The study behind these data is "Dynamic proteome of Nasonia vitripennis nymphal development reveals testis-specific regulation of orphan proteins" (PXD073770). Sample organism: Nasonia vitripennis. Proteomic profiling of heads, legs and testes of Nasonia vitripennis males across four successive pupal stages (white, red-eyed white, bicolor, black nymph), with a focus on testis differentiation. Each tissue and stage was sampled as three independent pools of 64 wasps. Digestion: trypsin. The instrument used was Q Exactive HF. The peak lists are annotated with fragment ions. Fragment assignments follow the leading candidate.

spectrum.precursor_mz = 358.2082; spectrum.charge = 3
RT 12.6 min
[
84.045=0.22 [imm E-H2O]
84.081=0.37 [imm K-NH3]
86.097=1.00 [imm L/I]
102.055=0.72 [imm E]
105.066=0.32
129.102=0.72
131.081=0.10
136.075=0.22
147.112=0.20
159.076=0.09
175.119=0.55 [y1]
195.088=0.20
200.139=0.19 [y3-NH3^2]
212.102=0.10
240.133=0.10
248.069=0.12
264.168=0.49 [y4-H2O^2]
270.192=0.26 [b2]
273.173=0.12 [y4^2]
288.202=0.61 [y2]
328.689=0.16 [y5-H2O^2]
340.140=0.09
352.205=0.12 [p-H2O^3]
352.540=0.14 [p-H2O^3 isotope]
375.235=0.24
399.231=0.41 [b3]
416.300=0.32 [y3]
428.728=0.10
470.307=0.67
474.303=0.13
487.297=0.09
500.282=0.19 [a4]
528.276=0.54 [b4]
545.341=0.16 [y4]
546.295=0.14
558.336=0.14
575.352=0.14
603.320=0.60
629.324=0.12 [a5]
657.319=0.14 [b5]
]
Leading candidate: RLEEEKIR
Certainty: 99%
Could also be: nothing close
Modifications: none
Molecular formula: C45H81N15O15
Calculated monoisotopic mass: 1071.6037 Da
Share of listed intensity explained: 60%
Bonds covered: 6 of 7
Taxon: Nasonia vitripennis
Observed mass: 1071.603 Da
Order not fixed by the main ion series: R1-L2